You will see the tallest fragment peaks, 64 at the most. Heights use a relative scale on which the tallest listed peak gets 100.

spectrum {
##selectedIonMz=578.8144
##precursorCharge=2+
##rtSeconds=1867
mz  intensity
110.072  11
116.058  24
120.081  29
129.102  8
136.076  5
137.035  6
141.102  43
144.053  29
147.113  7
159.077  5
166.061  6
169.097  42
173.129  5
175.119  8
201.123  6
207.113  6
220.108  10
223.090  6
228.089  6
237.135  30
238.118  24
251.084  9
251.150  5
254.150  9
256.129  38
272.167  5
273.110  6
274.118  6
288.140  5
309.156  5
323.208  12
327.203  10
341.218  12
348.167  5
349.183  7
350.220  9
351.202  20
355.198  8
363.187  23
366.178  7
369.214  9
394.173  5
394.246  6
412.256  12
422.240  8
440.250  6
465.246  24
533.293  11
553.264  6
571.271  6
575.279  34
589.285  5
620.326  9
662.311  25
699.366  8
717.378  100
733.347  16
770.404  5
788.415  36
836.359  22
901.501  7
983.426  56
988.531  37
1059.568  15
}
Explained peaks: 147.113 [y1 +K], 363.187 [y3 +SE], 533.293 [y5 +GI], 620.326 [y6 +S], 717.378 [y7 +P], 788.415 [y8 +A], 901.501 [y9 +L], 988.531 [y10 +S], 1059.568 [y11 +A], 169.097 [b2 +PA], 256.129 [b3 +S], 369.214 [b4 +L], 440.250 [b5 +A], 129.102 [y1-18], 699.366 [y7-18], 770.404 [y8-18], 238.118 [b3-18], 351.202 [b4-18], 422.240 [b5-18], 141.102 [a2], 341.218 [a4], 412.256 [a5], 159.077 [int(AS)], 173.129 [int(SL-28)], 201.123 [int(SL)], 355.198 [int(PSGI)], 571.271 [int(PSGISE)]
Candidates:
  PASLAPSGISEK - 99%
PTMs: none
Elemental formula: C50H85N13O18
From protein: Interleukin-4 receptor subunit alpha (IL4R, P24394)
Location: 777-788
Species: Homo sapiens
Measured neutral mass: 1155.614 Da
Order taken from the database: G8-I9, S10-E11

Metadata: Sample: Homo sapiens. Ion dissociation was performed by HCD.